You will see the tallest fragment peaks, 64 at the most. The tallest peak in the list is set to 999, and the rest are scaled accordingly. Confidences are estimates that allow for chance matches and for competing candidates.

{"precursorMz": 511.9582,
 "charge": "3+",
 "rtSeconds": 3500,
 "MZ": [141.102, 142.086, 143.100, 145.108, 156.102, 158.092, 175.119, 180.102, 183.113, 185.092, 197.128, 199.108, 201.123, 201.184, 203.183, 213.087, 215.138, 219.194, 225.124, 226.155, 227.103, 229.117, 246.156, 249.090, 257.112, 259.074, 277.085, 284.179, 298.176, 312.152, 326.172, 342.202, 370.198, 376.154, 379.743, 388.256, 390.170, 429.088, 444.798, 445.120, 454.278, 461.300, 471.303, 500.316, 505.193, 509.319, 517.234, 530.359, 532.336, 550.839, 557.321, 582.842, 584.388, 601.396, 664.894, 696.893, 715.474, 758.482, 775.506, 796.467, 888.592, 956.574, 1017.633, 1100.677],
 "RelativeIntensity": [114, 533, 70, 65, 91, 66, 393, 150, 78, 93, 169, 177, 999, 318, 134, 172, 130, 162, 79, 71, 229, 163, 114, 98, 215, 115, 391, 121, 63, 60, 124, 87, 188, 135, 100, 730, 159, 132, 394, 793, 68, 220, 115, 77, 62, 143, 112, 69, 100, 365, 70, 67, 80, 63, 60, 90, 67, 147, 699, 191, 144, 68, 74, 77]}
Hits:
  [Acetyl]-VDIM[Oxidation]ELPK[iTRAQ8plex]AR (confidence 99%)
Elemental formula: C60[13C]7H116N17[15N]O20S
Theoretical neutral mass: 1532.8539 Da
Precursor error: -0.7 ppm
Explained intensity: 47%
Backbone bonds with an ion: 8 of 9
From protein: Replication protein A 14 kDa subunit (Rpa3, A6IDX0)
Observed mass: 1532.853 Da
Residues the ladder does not order: P7-K8
Assignments:
* 142.086 = b1
* 158.092 = y1-NH3
* 175.119 = y1
* 229.117 = a2
* 246.156 = y2
* 257.112 = b2
* 342.202 = a3
* 370.198 = b3
* 376.154 = internal DIM[Oxidation]
* 379.743 = y4-NH3++
* 388.256 = y4++
* 390.170 = internal IM[Oxidation]E
* 444.798 = y5++
* 500.316 = y6-H2O++
* 505.193 = internal DIM[Oxidation]E
* 509.319 = y6++
* 517.234 = b4
* 550.839 = y7-CH4SO++
* 582.842 = y7++
* 601.396 = internal PK[iTRAQ8plex]A
* 664.894 = y9-CH4SO++
* 696.893 = y9++
* 758.482 = y4-NH3
* 775.506 = y4
* 888.592 = y5
* 1017.633 = y6
* 1100.677 = y7-CH4SO

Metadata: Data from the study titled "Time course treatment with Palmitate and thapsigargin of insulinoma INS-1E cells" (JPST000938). The sample derives from Rattus rattus. Experimental condition: material: INS-1E insulinoma cells; strain: INS-1E. The proteins were cleaved with trypsin. Fragment spectra were generated by HCD and measured on LTQ Orbitrap Velos.